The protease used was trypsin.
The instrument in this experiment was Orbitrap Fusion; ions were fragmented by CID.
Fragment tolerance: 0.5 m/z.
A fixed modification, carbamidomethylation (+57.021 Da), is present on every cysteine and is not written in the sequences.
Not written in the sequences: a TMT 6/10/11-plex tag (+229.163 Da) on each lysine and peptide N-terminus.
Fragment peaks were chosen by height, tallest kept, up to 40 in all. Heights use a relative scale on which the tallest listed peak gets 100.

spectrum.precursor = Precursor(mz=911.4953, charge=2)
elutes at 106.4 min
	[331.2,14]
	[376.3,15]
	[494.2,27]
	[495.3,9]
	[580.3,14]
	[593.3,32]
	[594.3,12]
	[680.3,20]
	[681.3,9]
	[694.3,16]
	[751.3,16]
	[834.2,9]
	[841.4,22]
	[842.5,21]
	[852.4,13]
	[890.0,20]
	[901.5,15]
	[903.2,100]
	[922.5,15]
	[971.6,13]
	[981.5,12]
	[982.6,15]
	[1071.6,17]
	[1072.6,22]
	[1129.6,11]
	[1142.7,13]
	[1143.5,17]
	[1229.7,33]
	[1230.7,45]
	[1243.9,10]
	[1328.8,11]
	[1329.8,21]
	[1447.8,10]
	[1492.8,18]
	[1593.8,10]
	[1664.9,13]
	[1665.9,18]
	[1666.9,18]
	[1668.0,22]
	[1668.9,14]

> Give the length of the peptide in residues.
12 residues.

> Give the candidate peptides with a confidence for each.
1. TYVSATEFNGFK	99%

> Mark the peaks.
331.2 (b1), 376.3 (y1), 494.2 (b2), 495.3 (b2 isotope), 580.3 (y3), 593.3 (b3), 594.3 (b3 isotope), 680.3 (b4), 681.3 (b4 isotope), 694.3 (y4), 751.3 (b5), 841.4 (y5), 852.4 (b6), 903.2 (prec-NH3 2+), 981.5 (b7), 1071.6 (y7), 1142.7 (y8), 1229.7 (y9), 1328.8 (y10)

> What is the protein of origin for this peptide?
ornithine decarboxylase (PAPYR_3716, A0ABQ8UPN6), residues 368 to 379.